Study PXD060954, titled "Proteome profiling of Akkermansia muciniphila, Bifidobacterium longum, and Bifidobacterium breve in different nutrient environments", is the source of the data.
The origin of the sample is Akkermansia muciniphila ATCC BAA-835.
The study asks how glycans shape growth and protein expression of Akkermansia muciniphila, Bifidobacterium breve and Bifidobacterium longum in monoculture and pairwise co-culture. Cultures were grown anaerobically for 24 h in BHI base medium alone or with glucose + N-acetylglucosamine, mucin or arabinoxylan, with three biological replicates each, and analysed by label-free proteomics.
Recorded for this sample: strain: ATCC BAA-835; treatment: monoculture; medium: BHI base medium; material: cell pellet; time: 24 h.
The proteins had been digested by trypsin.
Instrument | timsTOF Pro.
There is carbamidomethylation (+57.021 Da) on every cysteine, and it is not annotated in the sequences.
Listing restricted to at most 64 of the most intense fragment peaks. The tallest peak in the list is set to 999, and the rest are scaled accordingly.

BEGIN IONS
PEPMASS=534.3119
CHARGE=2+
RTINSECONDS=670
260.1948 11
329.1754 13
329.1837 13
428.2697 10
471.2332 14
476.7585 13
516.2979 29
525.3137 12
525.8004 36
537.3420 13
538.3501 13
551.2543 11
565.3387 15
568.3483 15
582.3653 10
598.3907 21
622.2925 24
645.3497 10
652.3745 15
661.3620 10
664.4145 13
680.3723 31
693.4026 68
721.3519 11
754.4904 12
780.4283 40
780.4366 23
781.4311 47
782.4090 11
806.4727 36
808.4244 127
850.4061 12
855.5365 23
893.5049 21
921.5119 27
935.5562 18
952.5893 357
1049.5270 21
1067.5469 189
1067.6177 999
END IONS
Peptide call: DPTRPLQIK (high, 99%)
Mods: none
Formula: C47H82N14O14
Theoretical neutral mass: 1066.6135 Da
Share of listed intensity explained: 75%
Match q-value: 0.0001
From protein: Lipolytic protein G-D-S-L family (Amuc_0455, B2UNI1)
Location: 301-309
Protein's organism: Akkermansia muciniphila
Order not fixed by the main ion series: P5-L6
Explained peaks: [(260.1948, "y2"), (428.2697, "y7++"), (525.3137, "parent-H2O++"), (525.8004, "parent-NH3++"), (565.3387, "internal-PTRPL"), (598.3907, "y5"), (652.3745, "a6"), (680.3723, "b6"), (693.4026, "internal-PTRPLQ"), (754.4904, "y6"), (780.4366, "a7"), (808.4244, "b7"), (855.5365, "y7"), (921.5119, "b8"), (935.5562, "y8-NH3"), (952.5893, "y8"), (1067.6177, "parent")]